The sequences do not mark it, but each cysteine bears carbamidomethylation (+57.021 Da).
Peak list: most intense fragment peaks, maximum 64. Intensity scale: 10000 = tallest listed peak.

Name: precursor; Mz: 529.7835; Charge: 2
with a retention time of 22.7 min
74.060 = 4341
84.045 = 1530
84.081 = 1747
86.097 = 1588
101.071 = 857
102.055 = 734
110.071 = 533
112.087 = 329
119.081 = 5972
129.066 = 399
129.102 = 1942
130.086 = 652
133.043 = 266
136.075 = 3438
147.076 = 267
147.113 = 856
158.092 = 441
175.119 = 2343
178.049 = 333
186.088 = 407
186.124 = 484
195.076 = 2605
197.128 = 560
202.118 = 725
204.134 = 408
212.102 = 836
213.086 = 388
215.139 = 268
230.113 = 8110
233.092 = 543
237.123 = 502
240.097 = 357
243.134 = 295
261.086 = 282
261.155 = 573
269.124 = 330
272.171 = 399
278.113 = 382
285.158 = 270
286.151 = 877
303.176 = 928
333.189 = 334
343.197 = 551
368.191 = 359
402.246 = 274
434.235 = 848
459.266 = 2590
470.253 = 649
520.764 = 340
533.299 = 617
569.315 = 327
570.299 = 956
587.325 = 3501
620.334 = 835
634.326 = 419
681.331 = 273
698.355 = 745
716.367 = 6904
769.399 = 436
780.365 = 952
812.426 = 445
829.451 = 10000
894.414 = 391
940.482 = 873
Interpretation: TQIEQGVQR
Match confidence: firm, 99%
Runners-up: none close
Theoretical neutral mass: 1057.5516 Da
Share of listed intensity explained: 64%
Bond coverage: 7 of 8
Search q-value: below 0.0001
From protein: Tetraspanin (MEDL_15272, A0A8S3R0P9)
Location: 167-175
Neutral mass: 1057.552 Da
Marked peaks: y7 (829.451); b2 (230.113); y6 (716.367); a1 (74.060); y5 (587.325); y4 (459.266); y1 (175.119); Imm-L/I (86.097); Imm-E-H2O (84.045); y5-NH3 (570.299); y2 (303.176); y2-NH3 (286.151); y8-NH3 (940.482); Imm-Q (101.071); b2-H2O (212.102); y6-H2O (698.355); Imm-E (102.055); a2 (202.118); y8-H2O++ (470.253); b3 (343.197); y7-NH3 (812.426); y1-NH3 (158.092); internal QG (186.088); b2-NH3 (213.086); Imm-R-NH3 (112.087); internal IE (243.134); y3 (402.246); internal QGV (285.158); internal IE-CO (215.139)

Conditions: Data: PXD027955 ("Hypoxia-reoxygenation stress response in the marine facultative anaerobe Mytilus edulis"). This one is from Mytilus edulis. The sample: material: digestive gland mitochondria; extract: phosphoprotein enrichment; treatment: hypoxia-reoxygenation (10 min anoxia, 15 min reoxygenation). Enzyme used for proteolysis: trypsin. Data acquired on Q Exactive.